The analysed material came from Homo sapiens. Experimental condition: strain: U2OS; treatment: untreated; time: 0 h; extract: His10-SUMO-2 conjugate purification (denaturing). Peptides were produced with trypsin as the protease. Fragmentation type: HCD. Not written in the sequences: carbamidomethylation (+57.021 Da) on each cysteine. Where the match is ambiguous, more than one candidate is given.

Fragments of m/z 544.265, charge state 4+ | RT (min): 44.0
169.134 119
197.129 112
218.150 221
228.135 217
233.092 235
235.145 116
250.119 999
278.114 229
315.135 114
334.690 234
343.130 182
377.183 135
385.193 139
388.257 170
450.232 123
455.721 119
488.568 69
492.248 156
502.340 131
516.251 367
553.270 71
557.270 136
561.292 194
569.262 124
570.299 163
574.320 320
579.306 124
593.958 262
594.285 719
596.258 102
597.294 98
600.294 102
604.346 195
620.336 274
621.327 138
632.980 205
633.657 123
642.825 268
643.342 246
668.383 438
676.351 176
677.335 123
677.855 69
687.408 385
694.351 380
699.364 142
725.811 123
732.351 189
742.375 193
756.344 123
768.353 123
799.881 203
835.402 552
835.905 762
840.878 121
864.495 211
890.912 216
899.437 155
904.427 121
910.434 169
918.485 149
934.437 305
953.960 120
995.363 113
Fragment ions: {"218.150": "y2", "250.119": "a2", "278.114": "b2", "377.183": "b3", "388.257": "y4", "553.270": "int. CRHV", "557.270": "y15+++", "574.320": "y6", "596.258": "b15+++", "620.336": "y11++", "632.980": "y17+++", "677.855": "y12++", "687.408": "y7", "742.375": "y13++", "799.881": "y14++", "835.402": "y15++", "835.905": "y15++ M+1", "890.912": "y16-NH3++", "899.437": "y16++"}
ID: NYVQADEDCRHVLGEGLAK
How sure: 0.99
Competing matches: -
Elemental formula: C91H144N28O32S
Monoisotopic mass: 2173.0222 Da
Organism: Homo sapiens
Neutral mass: 2173.031 Da
Residues the ladder does not order: N1-Y2, C9-V12, G14-E15, G16-L17, A18-K19